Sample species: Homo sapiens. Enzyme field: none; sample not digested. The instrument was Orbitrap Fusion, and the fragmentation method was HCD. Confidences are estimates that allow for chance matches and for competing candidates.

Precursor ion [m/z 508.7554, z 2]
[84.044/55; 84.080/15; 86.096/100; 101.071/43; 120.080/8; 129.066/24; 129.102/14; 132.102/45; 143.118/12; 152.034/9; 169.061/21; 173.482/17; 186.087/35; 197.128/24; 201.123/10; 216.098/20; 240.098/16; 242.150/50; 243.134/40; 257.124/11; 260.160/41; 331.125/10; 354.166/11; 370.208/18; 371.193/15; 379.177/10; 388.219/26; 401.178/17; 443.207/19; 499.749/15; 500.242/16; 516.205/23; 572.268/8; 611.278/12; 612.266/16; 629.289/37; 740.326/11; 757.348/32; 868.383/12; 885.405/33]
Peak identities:
86.096 imm. L/I
84.044 imm. Q-NH3
242.150 y2-H2O
132.102 y1
101.071 imm. Q
260.160 y2
243.134 y2-NH3
629.289 b6
186.087 b2
885.405 b8
757.348 b7
388.219 y3
516.205 b5
169.061 b2-NH3
216.098 internal-NT
370.208 y3-H2O
401.178 b4
500.242 prec-NH3^2+
612.266 b6-NH3
371.193 y3-NH3
499.749 prec-H2O^2+
868.383 b8-NH3
611.278 b6-H2O
740.326 b7-NH3
257.124 internal-QQ
331.125 internal-NTD
Proposed sequence: GQNTDIQQI
Match confidence: very high
Theoretical neutral mass: 1015.4934 Da; Error: +2.8 ppm; Explained intensity: 79%; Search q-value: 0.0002; Protein match: Homeobox protein TGIF1 (TGIF1, Q15583); Species: Homo sapiens; Order not shown by the fragments: G1-Q2, N3-T4